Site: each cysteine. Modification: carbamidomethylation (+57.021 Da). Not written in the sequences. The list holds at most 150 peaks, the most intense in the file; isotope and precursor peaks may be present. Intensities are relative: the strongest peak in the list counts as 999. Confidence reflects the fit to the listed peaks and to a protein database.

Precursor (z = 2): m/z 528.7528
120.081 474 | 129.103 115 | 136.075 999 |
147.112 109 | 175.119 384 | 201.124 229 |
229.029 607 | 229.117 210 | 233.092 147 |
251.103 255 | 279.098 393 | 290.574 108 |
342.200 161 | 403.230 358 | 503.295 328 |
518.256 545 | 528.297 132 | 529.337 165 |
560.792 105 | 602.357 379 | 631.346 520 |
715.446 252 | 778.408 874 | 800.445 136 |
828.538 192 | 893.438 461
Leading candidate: YDFIDLDR
Probability correct: 0.99
Share of listed intensity explained: 68%
Cleavages seen: 6 of 7
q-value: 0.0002
Species: Homo sapiens
Annotation: Imm-F = 120.08, Imm-Y = 136.08, y1 = 175.12, int(ID-28) = 201.12, int(ID) = 229.12, a2 = 251.10, b2 = 279.10, int(IDL) = 342.20, y3 = 403.23, y4 = 518.26, y5 = 631.35, y6 = 778.41, y7 = 893.44

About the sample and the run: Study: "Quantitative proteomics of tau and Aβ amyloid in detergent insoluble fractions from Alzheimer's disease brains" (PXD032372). This one is from Homo sapiens. Sample details: material: frontal cortex; clinical group: Alzheimer's disease. The proteins were cleaved with trypsin. Fragmentation: HCD; instrument: Orbitrap Eclipse.